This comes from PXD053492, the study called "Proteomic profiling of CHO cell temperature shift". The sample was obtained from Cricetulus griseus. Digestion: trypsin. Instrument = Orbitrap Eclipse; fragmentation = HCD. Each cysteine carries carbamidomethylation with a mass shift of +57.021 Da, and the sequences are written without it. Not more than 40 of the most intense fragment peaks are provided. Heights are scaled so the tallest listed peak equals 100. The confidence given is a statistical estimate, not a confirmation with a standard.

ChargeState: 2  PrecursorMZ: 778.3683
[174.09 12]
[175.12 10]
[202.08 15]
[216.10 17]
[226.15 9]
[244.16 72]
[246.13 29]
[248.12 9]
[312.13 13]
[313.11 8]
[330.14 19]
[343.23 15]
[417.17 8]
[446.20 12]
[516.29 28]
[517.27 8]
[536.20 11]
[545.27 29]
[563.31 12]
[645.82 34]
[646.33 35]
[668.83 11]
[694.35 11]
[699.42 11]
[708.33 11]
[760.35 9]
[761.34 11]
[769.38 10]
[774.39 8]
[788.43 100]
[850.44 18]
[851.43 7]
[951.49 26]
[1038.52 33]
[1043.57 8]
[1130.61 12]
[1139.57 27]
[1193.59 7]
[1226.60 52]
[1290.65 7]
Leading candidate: NSQSTSYPQGYVPK 99%
Modifications: none; Elemental formula: C68H102N18O24; Calculated mass: 1554.7314 Da; Precursor error: -6.0 ppm; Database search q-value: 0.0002; Protein match: Large ribosomal subunit protein bL21m (Mrpl21, G3IEZ6); Position in protein: 44-57; Protein's organism: Cricetulus griseus; Observed mass: 1554.722 Da
Peak labels:
[174.09 12] "a2"
[175.12 10] "?"
[202.08 15] "b2"
[216.10 17] "internal SQ"
[226.15 9] "y2-18"
[244.16 72] "y2"
[246.13 29] "?"
[248.12 9] "?"
[312.13 13] "b3-18"
[313.11 8] "b3-17"
[330.14 19] "b3"
[343.23 15] "y3"
[417.17 8] "b4"
[446.20 12] "internal YPQG"
[516.29 28] "?"
[517.27 8] "?"
[536.20 11] "?"
[545.27 29] "?"
[563.31 12] "y5"
[645.82 34] "?"
[646.33 35] "?"
[668.83 11] "y12-18^2"
[694.35 11] "?"
[699.42 11] "?"
[708.33 11] "?"
[760.35 9] "?"
[761.34 11] "?"
[769.38 10] "?"
[774.39 8] "?"
[788.43 100] "y7"
[850.44 18] "?"
[851.43 7] "?"
[951.49 26] "y8"
[1038.52 33] "y9"
[1043.57 8] "?"
[1130.61 12] "?"
[1139.57 27] "y10"
[1193.59 7] "?"
[1226.60 52] "y11"
[1290.65 7] "?"